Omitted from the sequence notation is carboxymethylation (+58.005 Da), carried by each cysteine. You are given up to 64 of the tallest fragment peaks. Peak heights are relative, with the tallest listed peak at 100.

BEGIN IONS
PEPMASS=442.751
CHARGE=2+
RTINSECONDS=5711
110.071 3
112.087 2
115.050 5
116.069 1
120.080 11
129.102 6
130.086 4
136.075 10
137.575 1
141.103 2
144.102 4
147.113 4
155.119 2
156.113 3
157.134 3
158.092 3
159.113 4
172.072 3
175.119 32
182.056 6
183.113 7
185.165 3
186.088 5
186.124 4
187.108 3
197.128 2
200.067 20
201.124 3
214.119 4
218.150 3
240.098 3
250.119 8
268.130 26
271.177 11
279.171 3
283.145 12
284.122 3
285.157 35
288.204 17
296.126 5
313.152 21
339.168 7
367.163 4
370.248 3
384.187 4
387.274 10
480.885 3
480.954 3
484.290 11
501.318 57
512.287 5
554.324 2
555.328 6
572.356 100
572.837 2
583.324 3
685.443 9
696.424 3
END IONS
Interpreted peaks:
175.12 → y1
288.20 → y2
387.27 → y3
501.32 → y4
572.36 → y5
685.44 → y6
200.07 → b2
313.15 → b3
384.19 → b4
158.09 → y1-NH3
271.18 → y2-NH3
370.25 → y3-NH3
484.29 → y4-NH3
555.33 → y5-NH3
182.06 → b2-H2O
296.13 → b3-NH3
367.16 → b4-NH3
172.07 → a2
285.16 → a3
186.09 → internal AN
186.12 → internal NV-CO
214.12 → internal NV
112.09 → Imm-R-NH3
Potential peptides:
1) [+27.9949]-GNLANVIR (prob. 85%)
Modified residues: formylation on the N-terminus
Elemental formula: C37H65N13O12
Bonds covered: 6 of 7

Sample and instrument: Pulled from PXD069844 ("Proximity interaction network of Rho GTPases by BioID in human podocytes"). Organism(s): Homo sapiens. Sample details: material: immortalized podocytes, streptavidin pulldown; treatment: BioID bait Cdc42; genotype: wild type. Digestion enzyme: trypsin. The experiment used Orbitrap Fusion as its mass spectrometer.